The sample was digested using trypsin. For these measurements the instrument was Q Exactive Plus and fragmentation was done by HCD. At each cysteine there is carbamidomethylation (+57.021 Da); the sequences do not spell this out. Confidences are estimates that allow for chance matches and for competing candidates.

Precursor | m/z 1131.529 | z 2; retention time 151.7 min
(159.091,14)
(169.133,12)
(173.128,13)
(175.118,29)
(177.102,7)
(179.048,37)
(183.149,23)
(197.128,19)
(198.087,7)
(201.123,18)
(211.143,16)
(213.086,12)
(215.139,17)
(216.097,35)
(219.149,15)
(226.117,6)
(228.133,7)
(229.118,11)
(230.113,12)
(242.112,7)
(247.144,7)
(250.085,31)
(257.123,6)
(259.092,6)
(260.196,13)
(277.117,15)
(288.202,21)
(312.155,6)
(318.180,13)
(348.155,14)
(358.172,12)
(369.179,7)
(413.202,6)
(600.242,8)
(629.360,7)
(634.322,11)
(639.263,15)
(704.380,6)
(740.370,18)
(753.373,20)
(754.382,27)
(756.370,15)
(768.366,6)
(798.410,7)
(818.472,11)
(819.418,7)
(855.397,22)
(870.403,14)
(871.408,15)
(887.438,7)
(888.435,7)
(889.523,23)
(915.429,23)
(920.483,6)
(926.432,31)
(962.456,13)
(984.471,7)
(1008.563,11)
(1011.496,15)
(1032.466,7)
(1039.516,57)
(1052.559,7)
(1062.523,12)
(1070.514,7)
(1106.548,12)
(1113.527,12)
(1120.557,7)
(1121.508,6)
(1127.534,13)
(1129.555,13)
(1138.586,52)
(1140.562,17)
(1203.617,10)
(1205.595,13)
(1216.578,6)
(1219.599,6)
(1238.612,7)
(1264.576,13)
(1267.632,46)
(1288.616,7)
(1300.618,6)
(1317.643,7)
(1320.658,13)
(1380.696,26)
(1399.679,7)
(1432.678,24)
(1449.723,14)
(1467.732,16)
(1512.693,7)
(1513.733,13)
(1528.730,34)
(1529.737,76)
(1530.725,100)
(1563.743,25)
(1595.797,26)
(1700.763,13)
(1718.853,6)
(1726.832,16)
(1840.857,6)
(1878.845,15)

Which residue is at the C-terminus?
C, that is, cysteine.

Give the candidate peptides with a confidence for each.
FEALAAHDALVELSGAMNTAAC
Confidence: very high, 99%

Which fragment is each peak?
1039.516  b10
1138.586  b11
1267.632  b12
179.048  y1
216.097  SGA internal
250.085  y2
926.432  b9
1595.797  b16
1380.696  b13
855.397  b8
740.370  b7
1467.732  b14
1726.832  b17
277.117  b2
348.155  b3
1449.723  b14-H2O
962.456  b19-H2O^2
358.172  NTAA internal
634.322  b12^2
1120.557  b11-H2O
984.471  y20-H2O^2
798.410  b16^2
198.087  SGA-H2O internal
1840.857  b18

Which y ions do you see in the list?
y1 and y2.

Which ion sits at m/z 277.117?
The peak at m/z 277.117 is b2: the first 2 residues (FE), charge 1+.

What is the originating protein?
Fumarate hydratase, mitochondrial (Fh, P97807), residues 309 to 330.

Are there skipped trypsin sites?
None present.